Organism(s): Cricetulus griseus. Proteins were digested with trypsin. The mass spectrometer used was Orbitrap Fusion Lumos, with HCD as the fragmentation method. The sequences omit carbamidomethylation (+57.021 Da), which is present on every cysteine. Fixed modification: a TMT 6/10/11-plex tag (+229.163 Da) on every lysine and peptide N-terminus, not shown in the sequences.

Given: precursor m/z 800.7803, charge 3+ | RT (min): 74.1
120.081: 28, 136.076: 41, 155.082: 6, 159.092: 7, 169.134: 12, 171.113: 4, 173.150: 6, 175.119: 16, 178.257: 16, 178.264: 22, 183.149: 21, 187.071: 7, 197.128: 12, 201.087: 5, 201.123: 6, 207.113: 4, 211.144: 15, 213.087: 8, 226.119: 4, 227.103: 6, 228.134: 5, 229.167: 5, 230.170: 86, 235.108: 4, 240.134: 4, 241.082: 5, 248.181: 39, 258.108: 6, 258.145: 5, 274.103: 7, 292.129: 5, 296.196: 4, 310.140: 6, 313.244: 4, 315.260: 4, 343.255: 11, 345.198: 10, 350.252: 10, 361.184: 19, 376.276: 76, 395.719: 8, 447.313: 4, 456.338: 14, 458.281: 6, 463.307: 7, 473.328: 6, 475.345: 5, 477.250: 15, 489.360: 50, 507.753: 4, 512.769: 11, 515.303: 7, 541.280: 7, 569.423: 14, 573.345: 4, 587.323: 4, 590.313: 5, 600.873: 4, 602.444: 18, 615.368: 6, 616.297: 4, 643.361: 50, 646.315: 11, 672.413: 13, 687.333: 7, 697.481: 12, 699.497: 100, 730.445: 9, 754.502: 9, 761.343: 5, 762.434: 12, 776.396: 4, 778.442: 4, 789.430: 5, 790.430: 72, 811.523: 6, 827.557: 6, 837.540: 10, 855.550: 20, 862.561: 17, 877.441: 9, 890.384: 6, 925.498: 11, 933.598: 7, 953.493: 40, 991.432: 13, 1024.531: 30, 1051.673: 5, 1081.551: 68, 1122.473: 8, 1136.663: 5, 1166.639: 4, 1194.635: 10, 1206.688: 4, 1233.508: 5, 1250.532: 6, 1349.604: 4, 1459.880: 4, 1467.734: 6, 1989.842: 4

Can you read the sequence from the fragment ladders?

The precursor ion at m/z 800.7803 carries charge 3+, so its neutral mass is 2399.319 Da.

y ions read from the C-terminal end; the starting point is water plus a proton (19.018):
y1 376.276: +357.258 = K(+229.16)
y2 489.360: +113.084 = L/I
y3 602.444: +113.084 = L/I
y4 699.497: +97.053 = P
y5 862.561: +163.064 = Y
y6 933.598: +71.037 = A
y 1206.688: +273.090 = a gap that this step does not resolve
Delta mass, final y ion to intact peptide (MH+): 1193.64 = a gap that this step does not resolve

Here is the b series, read from the N-terminus and starting from a proton (1.007):
b1 345.198: +344.191 = D with the terminal +229.16
b2 458.281: +113.083 = L/I
b3 515.303: +57.022 = G
b4 643.361: +128.058 = Q
b5 790.430: +147.069 = F
b6 953.493: +163.063 = Y
b7 1024.531: +71.038 = A
b8 1081.551: +57.020 = G
b9 1194.635: +113.084 = L/I
b 1467.734: +273.099 = a gap that fits C(+57.02) + L/I, or S + W (order open)

What the steps support is DLGQFYAGL[273.099 Da]AYPLLK; they leave the rest open. L stands for leucine or isoleucine, which have the same mass.

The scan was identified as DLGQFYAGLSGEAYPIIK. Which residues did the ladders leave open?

SGE weighs 273.096, for the gap of 273.099.
Its calculated mass is 2399.314 Da, and the precursor gives 2399.319.

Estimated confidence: very high, 99%
Identified fragments: 120.08 immonium F, 136.08 immonium Y, 171.11 int LG, 183.15 int PI-CO, 187.07 int GE, 201.09 int EA, 201.12 int LS, 207.11 int YA-CO, 211.14 int PI, 230.17 cleaved tag, 235.11 int YA, 240.13 int GLS-H2O, 258.11 int GEA, 258.15 int GLS, 274.10 int SGE, 292.13 int YAG, 345.20 b1, 350.25 y4 2+, 376.28 y1, 458.28 b2, 489.36 y2, 515.30 b3, 602.44 y3, 615.37 a4, 643.36 b4, 699.50 y4, 762.43 a5, 790.43 b5, 862.56 y5, 925.50 a6, 933.60 y6, 953.49 b6, 1024.53 b7, 1081.55 b8, 1166.64 a9, 1194.64 b9, 1206.69 y9, 1467.73 b12
Probably mixed in: ILLQGTPVVQMTEDAVDGER (3+), giving 175.12 y1, 361.18 y3, 456.34 b2, 569.42 b3, 646.32 y6, 697.48 b4, 754.50 b5, 761.34 y7, 855.55 b6, 890.38 y8, 991.43 y9, 1051.67 b8, 1122.47 y10, 1250.53 y11, 1349.60 y12